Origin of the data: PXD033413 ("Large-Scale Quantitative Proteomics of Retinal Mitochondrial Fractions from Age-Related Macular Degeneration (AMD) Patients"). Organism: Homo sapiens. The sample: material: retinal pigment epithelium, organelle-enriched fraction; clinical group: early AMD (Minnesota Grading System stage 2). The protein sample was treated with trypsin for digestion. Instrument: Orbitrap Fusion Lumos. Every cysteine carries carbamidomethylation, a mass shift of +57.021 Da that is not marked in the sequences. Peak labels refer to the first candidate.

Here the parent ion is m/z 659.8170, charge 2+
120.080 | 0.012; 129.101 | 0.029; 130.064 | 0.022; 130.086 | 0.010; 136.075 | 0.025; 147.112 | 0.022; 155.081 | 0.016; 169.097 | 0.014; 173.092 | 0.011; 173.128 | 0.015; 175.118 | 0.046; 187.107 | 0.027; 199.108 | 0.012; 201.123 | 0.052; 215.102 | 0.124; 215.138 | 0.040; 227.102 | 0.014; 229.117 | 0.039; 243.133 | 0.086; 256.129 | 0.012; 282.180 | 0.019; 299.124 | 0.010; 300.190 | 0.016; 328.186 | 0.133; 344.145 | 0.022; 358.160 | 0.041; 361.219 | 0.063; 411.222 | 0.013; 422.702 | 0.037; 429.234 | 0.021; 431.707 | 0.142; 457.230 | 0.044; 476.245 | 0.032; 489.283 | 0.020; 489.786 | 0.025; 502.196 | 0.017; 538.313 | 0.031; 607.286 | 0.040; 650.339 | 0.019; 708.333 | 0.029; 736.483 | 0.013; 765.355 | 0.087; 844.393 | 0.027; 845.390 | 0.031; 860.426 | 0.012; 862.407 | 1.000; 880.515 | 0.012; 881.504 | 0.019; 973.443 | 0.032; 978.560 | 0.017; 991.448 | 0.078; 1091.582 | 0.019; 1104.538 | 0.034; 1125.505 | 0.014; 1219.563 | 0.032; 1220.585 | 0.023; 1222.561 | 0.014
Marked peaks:
y1 +R	175.12
y3 +SV	361.22
y4 +D	476.25
y5 +M	607.29
y6 +T	708.33
y7 +G	765.36
y8 +P	862.41
y8^2	431.71
y9 +E	991.45
y10 +L	1104.54
y11 +D	1219.56
b2 +VD	215.10
b3 +L	328.19
b4 +E	457.23
y8-H2O	844.39
y8-H2O^2	422.70
y9-H2O	973.44
a2	187.11
a3	300.19
a4	429.23
internal PG	155.08
internal EP-CO	199.11
internal DL-CO	201.12
internal LE-CO	215.14
internal EP	227.10
internal DL	229.12
internal LE	243.13
internal PGT	256.13
internal DLE	358.16
internal PGTMD	502.20
Candidate: VDLEPGTMDSVR - very high
Molecular formula: C54H91N15O21S; Calculated mass: 1317.6235 Da; Mass error: -3.0 ppm; Backbone bonds with an ion: 10 of 11; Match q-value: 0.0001; Measured neutral mass: 1317.619 Da; Peptide ends: one end was not made by the enzyme